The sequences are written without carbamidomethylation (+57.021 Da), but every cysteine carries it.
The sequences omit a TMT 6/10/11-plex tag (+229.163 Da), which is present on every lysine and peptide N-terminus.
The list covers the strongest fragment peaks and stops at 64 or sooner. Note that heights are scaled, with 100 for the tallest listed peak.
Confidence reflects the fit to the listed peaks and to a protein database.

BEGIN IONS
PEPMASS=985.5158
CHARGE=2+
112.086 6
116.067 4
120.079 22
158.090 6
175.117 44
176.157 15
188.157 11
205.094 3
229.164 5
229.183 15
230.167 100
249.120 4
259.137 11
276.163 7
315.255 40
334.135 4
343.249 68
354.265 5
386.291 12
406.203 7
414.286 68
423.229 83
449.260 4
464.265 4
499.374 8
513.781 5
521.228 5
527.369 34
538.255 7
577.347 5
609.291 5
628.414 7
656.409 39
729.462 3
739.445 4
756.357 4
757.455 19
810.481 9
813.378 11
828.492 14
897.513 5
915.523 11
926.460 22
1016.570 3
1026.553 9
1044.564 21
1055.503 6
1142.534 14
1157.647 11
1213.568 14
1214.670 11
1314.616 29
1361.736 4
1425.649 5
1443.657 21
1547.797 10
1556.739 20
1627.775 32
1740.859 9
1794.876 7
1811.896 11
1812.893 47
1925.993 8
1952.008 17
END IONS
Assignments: [(175.12, "y1+"), (276.16, "y2+"), (423.23, "y3+"), (538.26, "y4+"), (609.29, "y5+"), (756.36, "y6+"), (813.38, "y7+"), (926.46, "y8+"), (1055.50, "y9+"), (1142.53, "y10+"), (1213.57, "y11+"), (1314.62, "y12+"), (1443.66, "y13+"), (1556.74, "y14+"), (1627.78, "y15+"), (343.25, "b1+"), (414.29, "b2+"), (527.37, "b3+"), (656.41, "b4+"), (757.46, "b5+"), (828.49, "b6+"), (915.52, "b7+"), (1044.56, "b8+"), (1157.65, "b9+"), (1214.67, "b10+"), (1361.74, "b11+"), (1547.80, "b13+"), (158.09, "y1-NH3+"), (259.14, "y2-NH3+"), (406.20, "y3-NH3+"), (521.23, "y4-NH3+"), (1425.65, "y13-H2O+"), (739.45, "b5-H2O+"), (810.48, "b6-H2O+"), (897.51, "b7-H2O+"), (1026.55, "b8-H2O+"), (315.26, "a1+"), (386.29, "a2+"), (499.37, "a3+"), (628.41, "a4+"), (729.46, "a5+"), (1016.57, "a8+"), (205.09, "GF internal"), (249.12, "FT internal"), (334.14, "FAD internal"), (112.09, "Imm-R-NH3"), (120.08, "Imm-F"), (230.17, "tag ion")]
Match: LALETASELGFADFTR - 0.99
Mods: only the fixed ones; Elemental formula: C86[13C]4H141N20[15N]O28; Theoretical neutral mass: 1969.0359 Da; Precursor error: -9.6 ppm; Matched intensity: 84%; Source protein: Purine nucleoside phosphorylase (NEMVEDRAFT_v1g207799, A7S700); Organism: Nematostella vectensis; Precursor neutral mass: 1969.017 Da; Order not fixed by the main ion series: none

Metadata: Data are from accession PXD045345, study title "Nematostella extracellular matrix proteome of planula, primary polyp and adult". Derived from Nematostella vectensis. Proteolytic enzyme: trypsin. The data come from Q Exactive.